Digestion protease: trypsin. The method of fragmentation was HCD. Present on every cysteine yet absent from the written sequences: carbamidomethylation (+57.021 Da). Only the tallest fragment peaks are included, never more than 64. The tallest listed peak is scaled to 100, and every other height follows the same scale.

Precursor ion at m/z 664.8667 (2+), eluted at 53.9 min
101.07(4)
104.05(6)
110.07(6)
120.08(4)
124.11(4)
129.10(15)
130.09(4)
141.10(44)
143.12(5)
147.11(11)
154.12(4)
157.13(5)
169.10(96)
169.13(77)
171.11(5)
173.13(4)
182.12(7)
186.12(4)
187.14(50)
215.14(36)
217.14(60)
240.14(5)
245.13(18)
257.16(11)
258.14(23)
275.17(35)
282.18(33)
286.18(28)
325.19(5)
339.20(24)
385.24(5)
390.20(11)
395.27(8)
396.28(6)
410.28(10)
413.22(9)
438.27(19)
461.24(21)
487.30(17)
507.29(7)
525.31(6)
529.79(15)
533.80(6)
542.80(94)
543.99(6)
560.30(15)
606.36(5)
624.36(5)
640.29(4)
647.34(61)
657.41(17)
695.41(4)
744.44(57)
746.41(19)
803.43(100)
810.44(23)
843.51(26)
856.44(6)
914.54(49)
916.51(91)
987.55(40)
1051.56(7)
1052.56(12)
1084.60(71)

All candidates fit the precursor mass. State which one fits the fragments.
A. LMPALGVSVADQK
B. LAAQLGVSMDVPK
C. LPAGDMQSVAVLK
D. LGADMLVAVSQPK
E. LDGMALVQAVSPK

A: LMPALGVSVADQK.

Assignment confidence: confident, 99%
Fragment ions: 803.43 y8, 169.10 int PA, 542.80 y11²⁺, 916.51 y9, 1084.60 y11, 647.34 y6, 217.14 a2, 141.10 int PA-CO, 987.55 y10, 275.17 y2, 282.18 int PAL, 286.18 int VSV, 339.20 int PALG, 258.14 y2-NH3, 461.24 y4, 438.27 int PALGV, 746.41 y7, 245.13 b2, 129.10 y1-H2O, 560.30 y5, 257.16 y2-H2O, 147.11 y1, 390.20 y3, 413.22 b4, 533.80 y11-H2O²⁺, 104.05 imm M, 171.11 int LG, 143.12 int LG-CO, 130.09 y1-NH3, 101.07 imm Q